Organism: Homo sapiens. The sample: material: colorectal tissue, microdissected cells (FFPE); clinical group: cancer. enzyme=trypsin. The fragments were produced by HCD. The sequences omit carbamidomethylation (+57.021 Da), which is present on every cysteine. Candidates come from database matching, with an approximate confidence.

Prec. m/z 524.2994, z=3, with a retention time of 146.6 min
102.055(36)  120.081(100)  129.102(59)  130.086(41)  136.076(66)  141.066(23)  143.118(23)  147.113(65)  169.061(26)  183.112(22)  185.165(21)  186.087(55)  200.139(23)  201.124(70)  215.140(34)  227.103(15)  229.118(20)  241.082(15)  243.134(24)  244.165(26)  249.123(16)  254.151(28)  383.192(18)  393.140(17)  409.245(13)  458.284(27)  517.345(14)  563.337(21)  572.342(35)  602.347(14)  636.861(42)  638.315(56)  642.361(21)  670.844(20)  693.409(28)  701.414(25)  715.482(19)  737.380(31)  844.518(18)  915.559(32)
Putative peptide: ANLEEVAEVVRITK, probability 99%
Modifications: none
Precursor error: +2.4 ppm
Explained intensity: 46%
Cleavages seen: 8 of 13
Measured neutral mass: 1569.876 Da
Marked peaks: 147.113 = y1; 517.345 = y4; 715.482 = y6; 844.518 = y7; 915.559 = y8; 458.284 = y8^2; 572.342 = y10^2; 636.861 = y11^2; 693.409 = y12^2; 186.087 = b2; 129.102 = y1-H2O; 130.086 = y1-NH3; 563.337 = y10-H2O^2; 169.061 = b2-NH3; 638.315 = b6-H2O; 102.055 = E immonium